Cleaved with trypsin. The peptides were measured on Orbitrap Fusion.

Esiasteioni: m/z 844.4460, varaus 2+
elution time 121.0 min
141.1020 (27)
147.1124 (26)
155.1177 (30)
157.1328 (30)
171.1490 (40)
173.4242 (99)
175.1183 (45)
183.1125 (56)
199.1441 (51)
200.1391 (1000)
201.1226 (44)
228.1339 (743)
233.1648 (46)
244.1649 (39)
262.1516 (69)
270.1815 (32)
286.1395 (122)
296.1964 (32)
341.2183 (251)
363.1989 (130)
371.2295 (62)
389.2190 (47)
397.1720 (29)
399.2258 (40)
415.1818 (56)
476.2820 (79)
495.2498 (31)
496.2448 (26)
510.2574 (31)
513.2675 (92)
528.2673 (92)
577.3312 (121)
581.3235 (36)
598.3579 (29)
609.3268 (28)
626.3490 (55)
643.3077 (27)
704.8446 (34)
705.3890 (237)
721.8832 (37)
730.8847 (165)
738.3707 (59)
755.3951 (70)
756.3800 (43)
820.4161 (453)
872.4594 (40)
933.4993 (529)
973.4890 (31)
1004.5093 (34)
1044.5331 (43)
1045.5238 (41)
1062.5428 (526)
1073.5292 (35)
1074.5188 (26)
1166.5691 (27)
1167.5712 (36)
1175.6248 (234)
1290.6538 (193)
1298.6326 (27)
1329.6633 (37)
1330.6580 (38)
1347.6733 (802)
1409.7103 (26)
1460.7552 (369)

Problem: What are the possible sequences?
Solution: NIIGDLELDQTLTSR
Match confidence: 99%

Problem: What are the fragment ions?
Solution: 175.1183 is y1; 200.1391 is a2; 228.1339 is b2; 262.1516 is y2; 286.1395 is int. IGD; 341.2183 is b3; 363.1989 is y3; 399.2258 is int. IIGD; 415.1818 is int. GDLE; 476.2820 is y4; 496.2448 is b5-NH3; 513.2675 is b5; 577.3312 is y5; 598.3579 is a6; 609.3268 is b6-NH3; 626.3490 is b6; 705.3890 is y6; 721.8832 is y13-H2O 2+; 730.8847 is y13 2+; 738.3707 is b7-NH3; 755.3951 is b7; 820.4161 is y7; 933.4993 is y8; 1044.5331 is y9-H2O; 1045.5238 is y9-NH3; 1062.5428 is y9; 1175.6248 is y10; 1290.6538 is y11; 1329.6633 is y12-H2O; 1330.6580 is y12-NH3; 1347.6733 is y12; 1409.7103 is b13-NH3; 1460.7552 is y13

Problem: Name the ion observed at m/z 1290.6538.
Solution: m/z 1290.6538 is labelled y11, which refers to the last 11 residues (DLELDQTLTSR), charge 1+.

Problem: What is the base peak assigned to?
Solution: m/z 200.1391 is a2: the first 2 residues (NI), charge 1+, minus CO.

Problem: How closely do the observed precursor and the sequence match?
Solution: The calculated m/z equals 844.4467; accordingly, the error equals -0.8 ppm.